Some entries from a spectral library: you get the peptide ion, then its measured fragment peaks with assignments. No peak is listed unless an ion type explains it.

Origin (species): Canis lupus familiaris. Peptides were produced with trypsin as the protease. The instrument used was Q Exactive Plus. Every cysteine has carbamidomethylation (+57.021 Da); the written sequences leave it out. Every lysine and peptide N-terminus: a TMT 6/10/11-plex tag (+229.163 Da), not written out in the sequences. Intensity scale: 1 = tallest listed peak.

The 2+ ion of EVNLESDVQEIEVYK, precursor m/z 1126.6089
230.17/1.00 <tag ion>
359.21/0.75 <b1>
1016.51/0.66 <b7>
376.28/0.59 <y1>
539.34/0.54 <y2>
572.32/0.45 <b3>
638.41/0.42 <y3>
814.45/0.39 <b5>
1118.10/0.34 <p-NH3 2+>
458.28/0.34 <b2>
685.41/0.27 <b4>
767.45/0.25 <y4>
1236.71/0.24 <y8>
331.22/0.23 <a1>
1372.68/0.21 <b10>
1243.63/0.20 <b9>
1438.77/0.19 <y10>
430.29/0.18 <a2>
1115.58/0.18 <b8>
1009.58/0.16 <y6>
1614.80/0.16 <b12>
136.08/0.14 <Imm-Y>
880.53/0.12 <y5>
657.41/0.11 <a4>
1137.63/0.11 <y7>
Confidence in the match: 0.99